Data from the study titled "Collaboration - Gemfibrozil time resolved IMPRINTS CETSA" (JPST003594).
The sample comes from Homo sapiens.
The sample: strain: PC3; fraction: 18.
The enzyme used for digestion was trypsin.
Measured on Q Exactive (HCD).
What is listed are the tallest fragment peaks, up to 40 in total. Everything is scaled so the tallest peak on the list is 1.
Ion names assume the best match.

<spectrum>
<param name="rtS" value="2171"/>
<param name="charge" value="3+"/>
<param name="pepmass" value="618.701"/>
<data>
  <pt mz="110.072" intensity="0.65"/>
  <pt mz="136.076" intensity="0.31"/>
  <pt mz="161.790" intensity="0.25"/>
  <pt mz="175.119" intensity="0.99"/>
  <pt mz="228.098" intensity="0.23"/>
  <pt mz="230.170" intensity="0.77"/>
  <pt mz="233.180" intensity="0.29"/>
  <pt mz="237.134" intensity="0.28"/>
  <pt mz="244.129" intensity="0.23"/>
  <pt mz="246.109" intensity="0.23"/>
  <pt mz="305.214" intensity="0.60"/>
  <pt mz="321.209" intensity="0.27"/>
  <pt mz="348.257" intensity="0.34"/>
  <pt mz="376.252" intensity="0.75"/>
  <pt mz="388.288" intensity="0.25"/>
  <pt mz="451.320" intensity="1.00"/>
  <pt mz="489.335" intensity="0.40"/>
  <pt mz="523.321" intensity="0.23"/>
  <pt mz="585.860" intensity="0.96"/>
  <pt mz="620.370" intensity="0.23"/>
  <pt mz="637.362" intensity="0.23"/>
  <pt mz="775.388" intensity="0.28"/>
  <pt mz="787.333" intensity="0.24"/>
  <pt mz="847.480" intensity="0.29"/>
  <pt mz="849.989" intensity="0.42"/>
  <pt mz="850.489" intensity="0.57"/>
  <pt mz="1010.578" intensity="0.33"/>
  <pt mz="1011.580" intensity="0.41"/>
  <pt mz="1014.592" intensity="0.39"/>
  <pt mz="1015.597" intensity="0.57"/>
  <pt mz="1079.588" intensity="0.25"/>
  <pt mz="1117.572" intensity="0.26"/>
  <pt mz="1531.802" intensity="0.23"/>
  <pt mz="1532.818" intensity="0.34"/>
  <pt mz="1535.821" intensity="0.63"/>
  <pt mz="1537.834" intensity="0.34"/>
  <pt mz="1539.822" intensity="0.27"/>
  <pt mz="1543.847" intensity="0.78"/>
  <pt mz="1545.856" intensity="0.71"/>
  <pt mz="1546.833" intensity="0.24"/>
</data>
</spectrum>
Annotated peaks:
- 175.119: y1
- 775.388: y6
- 1117.572: y9
- 620.370: b5++
- 305.214: tag ion
Match: [+304.2071]-K[+304.2071]QTLC[+57.0215]LQAQR
Est. probability: 90%
PTMs: a TMTpro tag on the N-terminus, a TMTpro tag on K1 and carbamidomethylation on C5; Molecular formula: C67[13C]14H142N20[15N]4O22S; Monoisotopic mass: 1853.0802 Da; Explained intensity: 14%; Protein's organism: Homo sapiens